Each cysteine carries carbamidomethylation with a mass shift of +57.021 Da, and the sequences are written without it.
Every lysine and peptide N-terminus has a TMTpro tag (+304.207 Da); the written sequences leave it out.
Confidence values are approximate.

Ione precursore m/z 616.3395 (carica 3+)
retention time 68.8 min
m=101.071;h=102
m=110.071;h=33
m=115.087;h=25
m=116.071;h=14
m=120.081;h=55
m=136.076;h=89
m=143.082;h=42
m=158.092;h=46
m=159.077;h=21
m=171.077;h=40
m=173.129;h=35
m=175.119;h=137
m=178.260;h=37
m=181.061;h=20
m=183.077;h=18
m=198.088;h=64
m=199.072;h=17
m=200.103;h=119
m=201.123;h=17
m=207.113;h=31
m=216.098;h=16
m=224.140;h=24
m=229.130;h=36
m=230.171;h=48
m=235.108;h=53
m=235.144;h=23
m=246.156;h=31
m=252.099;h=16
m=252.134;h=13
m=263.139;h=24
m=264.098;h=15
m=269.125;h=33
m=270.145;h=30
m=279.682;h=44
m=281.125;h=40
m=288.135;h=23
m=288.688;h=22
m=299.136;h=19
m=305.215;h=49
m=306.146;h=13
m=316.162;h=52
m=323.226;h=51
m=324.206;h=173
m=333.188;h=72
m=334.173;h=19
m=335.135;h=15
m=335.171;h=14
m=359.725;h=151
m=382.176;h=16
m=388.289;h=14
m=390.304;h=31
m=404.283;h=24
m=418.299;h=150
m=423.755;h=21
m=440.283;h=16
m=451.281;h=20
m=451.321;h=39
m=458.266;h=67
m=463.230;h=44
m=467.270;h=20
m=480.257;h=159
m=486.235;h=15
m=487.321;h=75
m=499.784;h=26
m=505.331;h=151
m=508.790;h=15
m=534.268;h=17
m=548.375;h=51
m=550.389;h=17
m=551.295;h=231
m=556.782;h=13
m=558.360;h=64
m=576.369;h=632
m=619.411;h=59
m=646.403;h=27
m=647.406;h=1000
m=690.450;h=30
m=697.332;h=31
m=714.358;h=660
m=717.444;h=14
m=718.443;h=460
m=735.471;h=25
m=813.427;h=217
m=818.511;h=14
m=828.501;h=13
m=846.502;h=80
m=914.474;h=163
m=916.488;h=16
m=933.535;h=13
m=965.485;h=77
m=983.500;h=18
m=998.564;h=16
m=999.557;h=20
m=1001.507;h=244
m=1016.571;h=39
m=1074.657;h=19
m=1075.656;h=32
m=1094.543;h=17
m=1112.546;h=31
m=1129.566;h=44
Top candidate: LSAAAQSTVYAFSAR
Match confidence: near certain, 99%
Close rivals: none
Modified residues: only the fixed ones; Chemical formula: C76[13C]7H132N20[15N]2O25; Precursor mass error: +3.1 ppm; Backbone bonds with an ion: 14 of 14; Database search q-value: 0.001; Precursor neutral mass: 1845.997 Da; Stretches of unproven order: none
Fragment annotation: y(1) at 175.12; y(2) at 246.16; y(3) at 333.19; y(4) at 480.26; y(5) at 551.30; y(6) at 714.36; y(7) at 813.43; y(8) at 914.47; y(9) at 1001.51; y(10) at 1129.57; b(1) at 418.30; b(2) at 505.33; b(3) at 576.37; b(4) at 647.41; b(5) at 718.44; b(6) at 846.50; b(7) at 933.54; y(1)-NH3 at 158.09; y(2)-NH3 at 229.13; y(3)-NH3 at 316.16; y(4)-NH3 at 463.23; y(5)-NH3 at 534.27; y(6)-NH3 at 697.33; y(9)-H2O at 983.50; y(10)-NH3 at 1112.55; b(2)-H2O at 487.32; b(3)-H2O at 558.36; b(8)-H2O at 1016.57; a(1) at 390.30; a(3) at 548.38; a(4) at 619.41; a(5) at 690.45; a(6) at 818.51; internal-AA-CO at 115.09; internal-AA at 143.08; internal-SA at 159.08; internal-TV-CO at 173.13; internal-QS-H2O at 198.09; internal-AQ at 200.10; internal-TV at 201.12; internal-YA-CO at 207.11; internal-QS at 216.10; internal-YA at 235.11; internal-VY-CO at 235.14; internal-VY at 263.14; internal-AFS-H2O at 288.14; internal-AFS at 306.15; internal-YAF at 382.18; imm. Q at 101.07; imm. F at 120.08; imm. Y at 136.08; whole tag at 305.22

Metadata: organism=Mus musculus. Sample details: material: heart. For digestion, trypsin was used. The instrument was Orbitrap Fusion Lumos, and the fragmentation method was HCD.